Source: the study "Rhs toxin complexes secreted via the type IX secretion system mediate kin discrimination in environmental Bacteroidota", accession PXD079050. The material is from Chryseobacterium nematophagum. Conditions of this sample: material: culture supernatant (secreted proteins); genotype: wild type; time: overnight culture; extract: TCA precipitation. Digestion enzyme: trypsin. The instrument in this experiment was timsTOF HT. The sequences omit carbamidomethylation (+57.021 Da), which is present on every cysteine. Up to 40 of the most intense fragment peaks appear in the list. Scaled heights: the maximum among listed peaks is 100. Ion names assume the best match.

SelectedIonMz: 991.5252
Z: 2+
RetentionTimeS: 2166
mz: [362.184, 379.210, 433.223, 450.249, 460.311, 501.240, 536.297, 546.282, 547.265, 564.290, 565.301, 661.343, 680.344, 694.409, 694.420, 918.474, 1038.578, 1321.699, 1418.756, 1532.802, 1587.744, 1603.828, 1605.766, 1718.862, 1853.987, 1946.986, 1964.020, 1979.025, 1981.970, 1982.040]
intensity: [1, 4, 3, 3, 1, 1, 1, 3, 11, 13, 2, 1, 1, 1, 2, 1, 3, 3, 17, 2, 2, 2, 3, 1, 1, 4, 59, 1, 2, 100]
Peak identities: 460.311 = y(4) | 694.409 = y(6) +AY | 1038.578 = y(10) | 1321.699 = y(13) +PAD | 1418.756 = y(14) +P | 1532.802 = y(15) +N | 1603.828 = y(16) +A | 1853.987 = y(18) +HI | 379.210 = b(3) +QHI | 450.249 = b(4) +A | 564.290 = b(5) +N | 661.343 = b(6) +P | 501.240 = b(10)^2 | 680.344 = b(14)^2 | 918.474 = b(18)^2 | 362.184 = b(3)-NH3 | 433.223 = b(4)-NH3 | 546.282 = b(5)-H2O | 547.265 = b(5)-NH3 | 1605.766 = b(16)-H2O | 1718.862 = b(17)-H2O | 536.297 = a(5) | 1982.040 = parent
Best hit: QHIANPPADGSSIAYTLVK
Estimated probability: 99%
Modifications: none
Monoisotopic mass: 1981.0269 Da
Intensity explained: 71%
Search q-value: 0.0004
Order not fixed by the main ion series: H2-I3, P7-D9, S11-I13, T16-V18